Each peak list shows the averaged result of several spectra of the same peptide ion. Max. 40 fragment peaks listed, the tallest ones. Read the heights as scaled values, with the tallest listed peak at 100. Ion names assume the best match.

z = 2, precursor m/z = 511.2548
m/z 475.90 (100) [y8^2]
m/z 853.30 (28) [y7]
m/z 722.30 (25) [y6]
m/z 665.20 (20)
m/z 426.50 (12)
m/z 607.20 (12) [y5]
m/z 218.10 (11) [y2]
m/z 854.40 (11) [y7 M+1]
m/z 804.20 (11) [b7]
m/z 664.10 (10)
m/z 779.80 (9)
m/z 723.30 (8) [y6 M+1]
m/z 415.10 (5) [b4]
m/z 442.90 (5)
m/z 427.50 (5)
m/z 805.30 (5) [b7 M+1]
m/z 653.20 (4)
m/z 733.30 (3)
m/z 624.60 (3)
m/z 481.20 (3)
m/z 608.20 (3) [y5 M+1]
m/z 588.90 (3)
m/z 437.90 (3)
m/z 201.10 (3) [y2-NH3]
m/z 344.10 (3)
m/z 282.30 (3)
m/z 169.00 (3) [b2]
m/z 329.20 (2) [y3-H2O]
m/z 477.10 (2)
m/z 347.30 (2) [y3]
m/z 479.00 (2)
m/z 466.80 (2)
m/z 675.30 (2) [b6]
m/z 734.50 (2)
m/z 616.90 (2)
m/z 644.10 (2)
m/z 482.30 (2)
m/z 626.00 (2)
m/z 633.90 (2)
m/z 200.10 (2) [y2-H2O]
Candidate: APMDLFEAK
Assignment confidence: 0.99
Modified residues: none
Elemental formula: C46H72N10O14S
Explained intensity: 69%
Order not fixed by the main ion series: L5-F6, A8-K9

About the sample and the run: The sample derives from Schizosaccharomyces pombe. Fragmentation mode: CID. Fragments were measured at unit resolution, so match them within 0.5 m/z.